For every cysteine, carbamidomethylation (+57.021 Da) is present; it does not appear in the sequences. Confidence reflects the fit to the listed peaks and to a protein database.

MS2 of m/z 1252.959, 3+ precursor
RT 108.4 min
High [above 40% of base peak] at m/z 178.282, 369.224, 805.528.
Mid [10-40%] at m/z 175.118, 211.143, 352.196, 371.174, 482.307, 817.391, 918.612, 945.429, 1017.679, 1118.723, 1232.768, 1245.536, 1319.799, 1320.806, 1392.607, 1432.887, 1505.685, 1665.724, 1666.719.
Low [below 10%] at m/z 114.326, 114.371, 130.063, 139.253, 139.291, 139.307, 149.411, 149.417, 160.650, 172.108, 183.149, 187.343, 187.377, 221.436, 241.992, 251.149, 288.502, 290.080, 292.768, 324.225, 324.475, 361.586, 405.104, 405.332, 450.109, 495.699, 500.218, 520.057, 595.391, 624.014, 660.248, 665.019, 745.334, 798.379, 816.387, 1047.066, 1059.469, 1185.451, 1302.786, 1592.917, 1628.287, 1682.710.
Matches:
1. LHTSYDVENGEFLCPLCECLSNTVIPLLLPPR - firm, 99%
Modifications: only the fixed ones
Elemental formula: C166H262N42O51S3
Monoisotopic mass: 3755.8361 Da
Share of listed intensity explained: 73%
Cleavages seen: 21 of 31
Observed mass: 3755.855 Da
Assignments: 175.118 y1; 183.149 internal PL-CO; 211.143 internal PL; 251.149 b2; 290.080 internal CE; 324.225 internal IPL; 352.196 b3; 369.224 y3; 371.174 internal LCP; 450.109 internal CEC; 482.307 y4; 500.218 internal PLCE; 595.391 y5; 660.248 internal PLCEC; 798.379 b7-H2O; 805.528 y7; 816.387 b7; 918.612 y8; 945.429 b8; 1017.679 y9; 1059.469 b9; 1118.723 y10; 1232.768 y11; 1245.536 b11; 1302.786 y12-NH3; 1319.799 y12; 1320.806 y12 isotope; 1392.607 b12; 1432.887 y13; 1505.685 b13; 1592.917 y14; 1665.724 b14; 1666.719 b14 isotope

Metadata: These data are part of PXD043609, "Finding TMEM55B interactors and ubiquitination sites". organism=Homo sapiens. Experimental condition: strain: U2OS; material: cells; genotype: overexpression of TMEM55B-GFP; extract: GFP immunoprecipitation, gel bands. Cleaved with trypsin. Instrument: Orbitrap Fusion Lumos, HCD.